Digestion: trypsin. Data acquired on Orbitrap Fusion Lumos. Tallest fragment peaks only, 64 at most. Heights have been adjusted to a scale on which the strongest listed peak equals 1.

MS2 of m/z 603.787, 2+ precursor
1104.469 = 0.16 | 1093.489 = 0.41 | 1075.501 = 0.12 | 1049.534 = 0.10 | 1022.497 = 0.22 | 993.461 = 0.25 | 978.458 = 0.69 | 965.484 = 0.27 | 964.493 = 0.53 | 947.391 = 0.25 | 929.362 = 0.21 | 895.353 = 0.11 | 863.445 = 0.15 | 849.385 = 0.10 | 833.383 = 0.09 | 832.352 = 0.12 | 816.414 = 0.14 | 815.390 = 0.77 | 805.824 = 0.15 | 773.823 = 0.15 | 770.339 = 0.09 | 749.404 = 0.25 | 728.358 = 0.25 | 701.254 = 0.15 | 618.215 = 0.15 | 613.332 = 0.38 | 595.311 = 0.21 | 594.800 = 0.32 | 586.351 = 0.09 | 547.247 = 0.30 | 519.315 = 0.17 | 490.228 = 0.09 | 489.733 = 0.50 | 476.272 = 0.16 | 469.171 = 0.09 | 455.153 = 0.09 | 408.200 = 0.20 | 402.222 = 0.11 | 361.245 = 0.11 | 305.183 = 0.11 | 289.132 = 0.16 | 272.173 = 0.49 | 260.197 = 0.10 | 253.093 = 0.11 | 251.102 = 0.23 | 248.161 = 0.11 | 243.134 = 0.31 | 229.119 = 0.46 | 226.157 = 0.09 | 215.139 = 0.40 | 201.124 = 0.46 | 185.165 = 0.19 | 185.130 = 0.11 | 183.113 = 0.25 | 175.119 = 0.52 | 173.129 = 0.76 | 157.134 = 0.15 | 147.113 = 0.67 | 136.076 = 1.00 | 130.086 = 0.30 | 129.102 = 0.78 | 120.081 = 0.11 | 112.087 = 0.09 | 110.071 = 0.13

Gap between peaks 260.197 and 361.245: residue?
Delta = 101.048; match: threonine (T) (residue mass 101.048).

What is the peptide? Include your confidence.
LN(deam)YSDHDTIK, very high, 99%

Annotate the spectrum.
imm(Y) 136.076, y1-H2O 129.102, y7 815.390, y8 978.458, y1 147.113, y8^2 489.733, a2 201.124, b2 229.119, y9 1093.489, int(TI) 215.139, y5 613.332, y9^2 547.247, y1-NH3 130.086, y6 728.358, int(YS) 251.102, b8-H2O 929.362, y7^2 408.200, y4 476.272, imm(H) 110.071, y3 361.245, int(DH) 253.093, y2 260.197, int(DHDT) 469.171, int(SDHD) 455.153

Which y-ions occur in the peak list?
y1, y2, y3, y4, y5, y6, y7, y8 and y9.